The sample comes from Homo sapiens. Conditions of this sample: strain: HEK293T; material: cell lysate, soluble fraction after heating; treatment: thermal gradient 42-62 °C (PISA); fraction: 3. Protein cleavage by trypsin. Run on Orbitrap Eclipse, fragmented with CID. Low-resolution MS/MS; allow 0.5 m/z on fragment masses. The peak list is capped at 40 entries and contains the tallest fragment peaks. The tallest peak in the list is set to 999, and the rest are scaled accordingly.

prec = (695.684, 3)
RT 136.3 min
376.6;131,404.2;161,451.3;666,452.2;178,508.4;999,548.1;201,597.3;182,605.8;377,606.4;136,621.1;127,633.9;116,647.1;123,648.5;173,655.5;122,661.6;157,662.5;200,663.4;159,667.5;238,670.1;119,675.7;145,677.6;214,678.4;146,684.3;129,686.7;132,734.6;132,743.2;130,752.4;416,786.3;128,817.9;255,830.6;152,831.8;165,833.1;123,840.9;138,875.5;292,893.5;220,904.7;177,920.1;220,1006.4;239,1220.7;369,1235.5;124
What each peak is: 451.3: y1 +K(tmtpro), 508.4: y2 +G, 752.4: y4 +DE, 605.8: y8^2, 655.5: y9^2 +V, 833.1: y12^2 +PEE, 920.1: y14^2 +SS, 875.5: b8, 1006.4: b9 +M, 1220.7: b11 +DV, 667.5: b12^2 +I, 817.9: b15^2 +DEG, 452.2: y1 M+1
Match: FVSSPEEVMDVIDEGK(tmtpro)
Estimated confidence: very strong
Mods: a TMTpro tag on K16 | Formula: C85[13C]7H146N18[15N]2O32S | Monoisotopic mass: 2084.0308 Da | Explained intensity: 52% | Backbone bonds with an ion: 9 of 15 | From protein: Kinesin heavy chain isoform 5C (KIF5C, O60282) | Position in protein: 173-188 | Taxon: Homo sapiens | Observed mass: 2084.030 Da